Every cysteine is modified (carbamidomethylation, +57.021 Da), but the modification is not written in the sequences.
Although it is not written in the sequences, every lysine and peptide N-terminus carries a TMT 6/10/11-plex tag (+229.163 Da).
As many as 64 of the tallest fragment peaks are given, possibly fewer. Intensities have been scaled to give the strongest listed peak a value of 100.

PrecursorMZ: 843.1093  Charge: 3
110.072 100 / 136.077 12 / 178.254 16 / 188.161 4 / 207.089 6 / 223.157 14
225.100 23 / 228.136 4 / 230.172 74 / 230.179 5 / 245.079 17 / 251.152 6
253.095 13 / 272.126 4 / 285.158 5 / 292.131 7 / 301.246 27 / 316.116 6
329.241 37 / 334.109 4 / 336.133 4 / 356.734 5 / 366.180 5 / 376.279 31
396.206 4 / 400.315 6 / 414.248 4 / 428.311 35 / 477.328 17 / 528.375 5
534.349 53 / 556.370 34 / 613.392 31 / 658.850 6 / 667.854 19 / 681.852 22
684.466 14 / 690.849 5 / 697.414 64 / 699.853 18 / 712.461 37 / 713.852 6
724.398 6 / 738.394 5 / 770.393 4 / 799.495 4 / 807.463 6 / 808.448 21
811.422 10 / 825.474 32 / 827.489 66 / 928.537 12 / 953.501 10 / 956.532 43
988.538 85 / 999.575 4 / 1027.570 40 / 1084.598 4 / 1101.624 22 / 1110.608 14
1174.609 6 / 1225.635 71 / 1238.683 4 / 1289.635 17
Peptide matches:
1) VVQGVDEAM(ox)DHIYQYGTK, probability 99%
Chemical formula: C106[13C]8H177N25[15N]2O35S
Precursor mass error: +9.1 ppm
Matched intensity: 88%
Protein: Gamma-glutamyl phosphate reductase (proA, B8FUB6)
Location: 322-339
Precursor neutral mass: 2526.306 Da
Residues the ladder does not order: none
Peaks accounted for: 376.279 -> y1, 477.328 -> y2, 534.349 -> y3, 697.414 -> y4, 825.474 -> y5, 988.538 -> y6, 1101.624 -> y7, 1238.683 -> y8, 329.241 -> b1, 428.311 -> b2, 556.370 -> b3, 613.392 -> b4, 712.461 -> b5, 827.489 -> b6, 956.532 -> b7, 1027.570 -> b8, 1174.609 -> b9, 1289.635 -> b10, 713.852 -> b11 2+, 770.393 -> b12 2+, 807.463 -> y5-H2O, 808.448 -> y5-NH3, 1084.598 -> y7-NH3, 1110.608 -> b9-CH4SO, 1225.635 -> b10-CH4SO, 301.246 -> a1, 400.315 -> a2, 528.375 -> a3, 684.466 -> a5, 799.495 -> a6, 928.537 -> a7, 999.575 -> a8, 223.157 -> internal HI-CO, 225.100 -> internal DH-CO, 228.136 -> internal VQ, 245.079 -> internal DE, 251.152 -> internal HI, 253.095 -> internal DH, 272.126 -> internal GVD, 285.158 -> internal VQG, 292.131 -> internal YQ, 316.116 -> internal DEA, 334.109 -> internal AM(ox)D, 366.180 -> internal DHI, 110.072 -> Imm-H, 136.077 -> Imm-Y, 230.172 -> intact tag

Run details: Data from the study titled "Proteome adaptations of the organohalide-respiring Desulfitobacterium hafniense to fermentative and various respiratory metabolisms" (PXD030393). This one is from Desulfitobacterium hafniense DCB-2. The sample: strain: DCB-2; material: cells; extract: OFF-Gel peptide fraction; fraction: 02. Peptides were generated by digestion with trypsin. Data were collected with HCD fragmentation on Orbitrap Fusion Lumos.